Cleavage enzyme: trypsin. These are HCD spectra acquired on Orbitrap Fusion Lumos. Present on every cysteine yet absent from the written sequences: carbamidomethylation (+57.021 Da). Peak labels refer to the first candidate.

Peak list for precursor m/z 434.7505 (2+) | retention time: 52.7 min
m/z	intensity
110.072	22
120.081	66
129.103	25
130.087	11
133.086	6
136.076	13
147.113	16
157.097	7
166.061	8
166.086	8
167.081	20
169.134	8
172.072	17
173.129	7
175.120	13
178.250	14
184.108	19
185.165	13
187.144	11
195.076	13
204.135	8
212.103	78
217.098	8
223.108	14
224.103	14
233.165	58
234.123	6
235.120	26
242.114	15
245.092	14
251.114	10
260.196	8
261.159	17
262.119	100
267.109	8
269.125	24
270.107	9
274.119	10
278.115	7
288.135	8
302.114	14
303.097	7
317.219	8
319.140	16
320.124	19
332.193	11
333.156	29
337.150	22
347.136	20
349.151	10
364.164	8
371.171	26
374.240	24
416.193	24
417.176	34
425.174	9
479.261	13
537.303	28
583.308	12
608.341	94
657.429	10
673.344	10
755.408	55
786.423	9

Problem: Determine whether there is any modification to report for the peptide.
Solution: No, none to report.

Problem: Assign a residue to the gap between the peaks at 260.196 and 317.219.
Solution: The difference is 57.023, which corresponds to glycine (G), residue mass 57.021.

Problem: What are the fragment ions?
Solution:
| m/z | ion |
|---|---|
| 120.081 | F immonium |
| 129.103 | y1-H2O+ |
| 130.087 | y1-NH3+ |
| 136.076 | Y immonium |
| 147.113 | y1+ |
| 233.165 | a2+ |
| 260.196 | y2+ |
| 261.159 | b2+ |
| 278.115 | int(YGG) |
| 317.219 | y3+ |
| 332.193 | b3+ |
| 349.151 | int(AYGG) |
| 374.240 | y4+ |
| 537.303 | y5+ |
| 608.341 | y6+ |
| 755.408 | y7+ |

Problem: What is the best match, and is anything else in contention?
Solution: LFAYGGLK - very strong

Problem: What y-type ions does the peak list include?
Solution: y1, y2, y3, y4, y5, y6 and y7.